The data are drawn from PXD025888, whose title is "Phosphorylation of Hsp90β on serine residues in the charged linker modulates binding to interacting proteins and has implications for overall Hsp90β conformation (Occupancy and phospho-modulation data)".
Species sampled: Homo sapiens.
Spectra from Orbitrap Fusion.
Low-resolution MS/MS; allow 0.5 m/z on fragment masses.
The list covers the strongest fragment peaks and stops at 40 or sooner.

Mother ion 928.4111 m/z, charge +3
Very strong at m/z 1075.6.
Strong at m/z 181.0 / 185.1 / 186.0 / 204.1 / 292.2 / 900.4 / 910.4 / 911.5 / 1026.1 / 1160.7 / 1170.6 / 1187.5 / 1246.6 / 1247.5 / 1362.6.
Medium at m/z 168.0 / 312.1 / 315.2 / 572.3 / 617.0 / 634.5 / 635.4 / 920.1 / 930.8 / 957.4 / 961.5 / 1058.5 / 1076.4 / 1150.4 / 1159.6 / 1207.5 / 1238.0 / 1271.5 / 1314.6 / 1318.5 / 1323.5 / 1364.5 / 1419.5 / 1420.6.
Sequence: YQGDGIVEDEEETMENNEEK[+8.0142]K[+8.0142]DR[+10.0083]
Assignment confidence: firm
Next best: n/a
Molecular formula: C93[13C]18H173N23[15N]8O49S | Calculated mass: 2782.2086 Da | Error: +1.0 ppm | Share of listed intensity explained: 47% | Cleavages seen: 12 of 22 | Protein's organism: Homo sapiens | Neutral mass: 2782.211 Da
Ion assignments: {"y1-17": 168.0, "y1": 185.1, "b2": 292.2, "y4": 572.3, "y15-18^3": 635.4, "b16^2": 920.1, "y15^2": 961.5, "y16^2": 1026.1, "y8": 1058.5, "y17^2": 1075.6, "y19^2": 1160.7, "y9": 1187.5, "y21-17^2 or y21-18^2": 1238.0, "y21^2": 1246.6, "y10": 1318.5, "b12": 1364.5, "y11": 1419.5, "y11 M+1": 1420.6}